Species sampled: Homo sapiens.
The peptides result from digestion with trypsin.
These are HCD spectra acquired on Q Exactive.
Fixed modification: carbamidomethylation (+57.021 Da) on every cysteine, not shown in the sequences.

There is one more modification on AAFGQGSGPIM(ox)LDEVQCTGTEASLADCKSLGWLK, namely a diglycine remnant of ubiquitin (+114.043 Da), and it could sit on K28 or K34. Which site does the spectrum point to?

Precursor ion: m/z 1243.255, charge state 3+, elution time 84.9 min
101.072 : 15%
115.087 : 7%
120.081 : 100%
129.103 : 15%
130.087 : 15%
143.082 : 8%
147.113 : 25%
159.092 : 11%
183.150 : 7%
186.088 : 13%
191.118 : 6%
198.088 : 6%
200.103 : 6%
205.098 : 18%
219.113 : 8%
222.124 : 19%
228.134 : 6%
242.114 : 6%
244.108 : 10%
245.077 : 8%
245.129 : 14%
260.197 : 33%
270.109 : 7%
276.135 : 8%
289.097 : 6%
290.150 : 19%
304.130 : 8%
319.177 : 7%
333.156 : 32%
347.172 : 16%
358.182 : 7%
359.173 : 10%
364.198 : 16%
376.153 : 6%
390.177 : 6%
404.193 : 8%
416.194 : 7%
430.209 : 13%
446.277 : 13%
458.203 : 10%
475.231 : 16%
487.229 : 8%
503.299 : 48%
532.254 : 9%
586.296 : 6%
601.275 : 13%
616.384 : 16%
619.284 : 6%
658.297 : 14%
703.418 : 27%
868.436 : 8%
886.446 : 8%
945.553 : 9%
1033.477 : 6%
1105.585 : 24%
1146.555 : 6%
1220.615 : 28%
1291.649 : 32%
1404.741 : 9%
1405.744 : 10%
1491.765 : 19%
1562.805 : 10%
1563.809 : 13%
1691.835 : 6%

AAFGQGSGPIM(ox)LDEVQCTGTEASLADCK(gg)SLGWLK, with K28 as the site. K28 fits y2+ at 260.197, y4+ at 503.299 and y6+ at 703.418; the alternative, K34, fails to.

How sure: 0.99
Ions assigned: 101.072: imm(Q) | 115.087: a2+ | 120.081: imm(F) | 129.103: y1-H2O+ | 130.087: y1-NH3+ | 143.082: b2+ | 147.113: y1+ | 159.092: imm(W) | 186.088: int GQ | 191.118: int AF-CO | 205.098: int FG | 219.113: int AF | 228.134: int VQ | 242.114: int SGP | 244.108: int GW | 245.077: int DE | 260.197: y2+ | 276.135: int AFG | 289.097: int QC | 290.150: b3+ | 319.177: a4+ | 333.156: int FGQ | 347.172: b4+ | 358.182: int PIM(ox) | 376.153: int M(ox)LD | 390.177: int FGQG | 404.193: int AFGQ | 446.277: y3+ | 458.203: b5-NH3+ | 475.231: b5+ | 503.299: y4+ | 532.254: b6+ | 586.296: int PIM(ox)LD | 601.275: b7-H2O+ | 616.384: y5+ | 619.284: b7+ | 658.297: b8-H2O+ | 703.418: y6+ | 868.436: b10-H2O+ | 886.446: b10+ | 945.553: y7+ | 1033.477: b11+ | 1105.585: y8+ | 1146.555: b12+ | 1220.615: y9+ | 1291.649: y10+ | 1404.741: y11+ | 1405.744: y11+ 13C | 1491.765: y12+ | 1562.805: y13+ | 1563.809: y13+ 13C | 1691.835: y14+